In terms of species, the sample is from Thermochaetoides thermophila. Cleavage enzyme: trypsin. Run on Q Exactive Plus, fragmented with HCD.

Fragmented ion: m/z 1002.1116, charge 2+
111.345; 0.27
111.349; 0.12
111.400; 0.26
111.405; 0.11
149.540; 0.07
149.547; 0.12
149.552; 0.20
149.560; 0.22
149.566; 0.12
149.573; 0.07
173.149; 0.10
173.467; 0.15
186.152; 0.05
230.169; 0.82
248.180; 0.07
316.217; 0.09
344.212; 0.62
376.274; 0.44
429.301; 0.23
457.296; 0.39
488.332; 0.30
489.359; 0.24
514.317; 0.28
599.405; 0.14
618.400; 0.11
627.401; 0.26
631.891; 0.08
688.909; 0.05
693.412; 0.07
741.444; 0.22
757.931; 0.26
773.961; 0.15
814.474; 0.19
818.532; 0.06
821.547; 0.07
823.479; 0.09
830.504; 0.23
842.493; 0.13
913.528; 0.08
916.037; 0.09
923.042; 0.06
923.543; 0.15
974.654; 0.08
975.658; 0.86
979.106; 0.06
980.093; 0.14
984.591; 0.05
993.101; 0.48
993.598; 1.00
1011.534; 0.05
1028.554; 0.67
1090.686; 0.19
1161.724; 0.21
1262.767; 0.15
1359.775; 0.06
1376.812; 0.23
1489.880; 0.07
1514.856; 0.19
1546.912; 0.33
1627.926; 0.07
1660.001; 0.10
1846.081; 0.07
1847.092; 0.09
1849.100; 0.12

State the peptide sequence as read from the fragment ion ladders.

From precursor m/z 1002.1116 and charge 2+, the neutral mass comes to 2002.209 Da.

Stepping through the y ions from the C-terminus, beginning from water plus a proton (19.018):
y1 376.274: +357.256 = K(+229.16)
y2 489.359: +113.085 = L/I
y3 618.400: +129.041 = E
y4 975.658: +357.258 = K(+229.16)
y5 1090.686: +115.028 = D
y6 1161.724: +71.038 = A
y7 1262.767: +101.043 = T
y8 1376.812: +114.045 = N
y10 1546.912: +170.100 = a gap (could be A + V, or G + L/I, in either order)
y11 1660.001: +113.089 = L/I
Delta (MH+ - last y): 343.21 = N with the terminal +229.16

The b series is read from the N-terminus and starts from a proton (1.007):
b1 344.212: +343.205 = N with the terminal +229.16
b2 457.296: +113.084 = L/I
b3 514.317: +57.021 = G
b4 627.401: +113.084 = L/I
b5 741.444: +114.043 = N
b6 842.493: +101.049 = T
b7 913.528: +71.035 = A
b8 1028.554: +115.026 = D
b10 1514.856: +486.302 = a gap (could be E + K(+229.16), in either order)
b11 1627.926: +113.070 = L/I
MH+ less water exceeds the last b ion by 357.28, corresponding to K(+229.16)

The matched peptide reads [TMT6plex]-NIGLNTADK[TMT6plex]EIK[TMT6plex] and has a calculated mass of 2002.203 Da. Caveat: nothing in these steps tells L from I.

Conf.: near certain
Ion assignments: whole tag 230.169; a1 316.217; b1 344.212; y1 376.274; a2 429.301; b2 457.296; y2 489.359; b3 514.317; a4 599.405; y3 618.400; b4 627.401; y7++ 631.891; y8++ 688.909; b9++ 693.412; b5 741.444; b10++ 757.931; y10++ 773.961; b11++ 814.474; y11++ 830.504; b6 842.493; b7 913.528; y4 975.658; p-H2O++ 993.101; p-NH3++ 993.598; b8-NH3 1011.534; b8 1028.554; y5 1090.686; y6 1161.724; y7 1262.767; y8-NH3 1359.775; y8 1376.812; b10 1514.856; y10 1546.912; b11 1627.926; y11 1660.001